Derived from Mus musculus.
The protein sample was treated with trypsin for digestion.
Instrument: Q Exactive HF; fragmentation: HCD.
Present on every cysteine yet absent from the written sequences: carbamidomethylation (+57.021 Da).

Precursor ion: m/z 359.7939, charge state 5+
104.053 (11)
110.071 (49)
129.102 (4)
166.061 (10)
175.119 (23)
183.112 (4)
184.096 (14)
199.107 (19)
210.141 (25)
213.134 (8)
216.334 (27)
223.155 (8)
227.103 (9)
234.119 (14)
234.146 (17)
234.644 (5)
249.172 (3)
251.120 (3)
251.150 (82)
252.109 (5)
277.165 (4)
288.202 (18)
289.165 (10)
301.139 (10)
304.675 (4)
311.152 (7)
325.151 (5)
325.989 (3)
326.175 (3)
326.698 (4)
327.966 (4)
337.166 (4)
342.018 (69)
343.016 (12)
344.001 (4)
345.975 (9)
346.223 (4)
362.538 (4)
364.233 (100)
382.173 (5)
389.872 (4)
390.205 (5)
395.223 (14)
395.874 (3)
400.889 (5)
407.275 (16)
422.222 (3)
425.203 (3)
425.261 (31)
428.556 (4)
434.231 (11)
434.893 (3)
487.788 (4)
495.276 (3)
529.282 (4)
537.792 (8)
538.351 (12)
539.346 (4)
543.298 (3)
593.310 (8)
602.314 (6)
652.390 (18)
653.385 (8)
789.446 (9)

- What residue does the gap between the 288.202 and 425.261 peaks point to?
  For a gap of 137.059, the match is histidine (H), with residue mass 137.059.

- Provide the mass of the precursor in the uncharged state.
  1793.933 Da, i.e. (m/z − 1.00728) × 5.

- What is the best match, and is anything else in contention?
  LHLMPEGK(+100.02)HNLHLR (secure)

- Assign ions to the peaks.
  imm. M (104.05), imm. H (110.07), y1 (175.12), int(PE-CO) (199.11), y3++ (213.13), a2 (223.16), int(PE) (227.10), b2 (251.15), int(HN) (252.11), y2 (288.20), y5++ (326.70), b3-H2O (346.22), b3 (364.23), y6++ (395.22), y3 (425.26), y10+++ (434.23), b4 (495.28), y8-NH3++ (529.28), y8++ (537.79), y9-H2O++ (593.31), y9++ (602.31), y5 (652.39), y6 (789.45)

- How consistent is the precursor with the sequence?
  Taking 359.7945 as the calculated m/z, the error equals -1.6 ppm.

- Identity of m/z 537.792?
  The identity of the m/z 537.792 peak is y8++: the last 8 residues (GKHNLHLR), charge 2+.

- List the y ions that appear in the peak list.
  y1, y2, y3, y5, y6, y8, y9 and y10.

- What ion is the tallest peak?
  The identity of the m/z 364.233 peak is b3: the first 3 residues (LHL), charge 1+.